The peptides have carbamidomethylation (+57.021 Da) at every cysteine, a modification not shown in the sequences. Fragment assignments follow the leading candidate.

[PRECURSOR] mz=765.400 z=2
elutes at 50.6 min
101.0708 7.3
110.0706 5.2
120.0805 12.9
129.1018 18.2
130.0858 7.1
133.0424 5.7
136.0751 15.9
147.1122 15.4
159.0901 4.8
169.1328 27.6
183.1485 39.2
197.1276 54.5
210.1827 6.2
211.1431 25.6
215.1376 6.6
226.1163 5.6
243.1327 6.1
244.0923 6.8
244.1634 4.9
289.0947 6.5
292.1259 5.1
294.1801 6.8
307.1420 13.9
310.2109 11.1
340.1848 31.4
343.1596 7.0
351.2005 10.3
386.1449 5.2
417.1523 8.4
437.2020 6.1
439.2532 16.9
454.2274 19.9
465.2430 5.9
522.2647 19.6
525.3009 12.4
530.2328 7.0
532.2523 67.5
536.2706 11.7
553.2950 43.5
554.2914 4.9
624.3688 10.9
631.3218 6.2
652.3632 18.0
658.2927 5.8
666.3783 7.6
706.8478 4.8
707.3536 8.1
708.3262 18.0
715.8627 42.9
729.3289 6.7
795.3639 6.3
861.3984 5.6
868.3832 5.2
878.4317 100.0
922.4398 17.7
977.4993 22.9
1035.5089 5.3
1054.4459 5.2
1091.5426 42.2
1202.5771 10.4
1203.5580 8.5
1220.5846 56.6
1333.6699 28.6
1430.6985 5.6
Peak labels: -
First choice: no peptide assigned

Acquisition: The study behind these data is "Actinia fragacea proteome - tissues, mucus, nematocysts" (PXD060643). The specimen is from Actinia fragacea. Proteome survey of the sea anemone Actinia fragacea, comparing the venomous nematocyst extract with four tissues (acrorhagi, tentacles, mesenteric filaments, column) and mucus secretion. Nematocysts were isolated from pooled tentacles of specimen batches, and tissues and mucus were dissected from three specimens, to catalogue toxins, antimicrobial peptides and other bioactive proteins. Proteins were digested with trypsin. These are HCD spectra acquired on Q Exactive HF.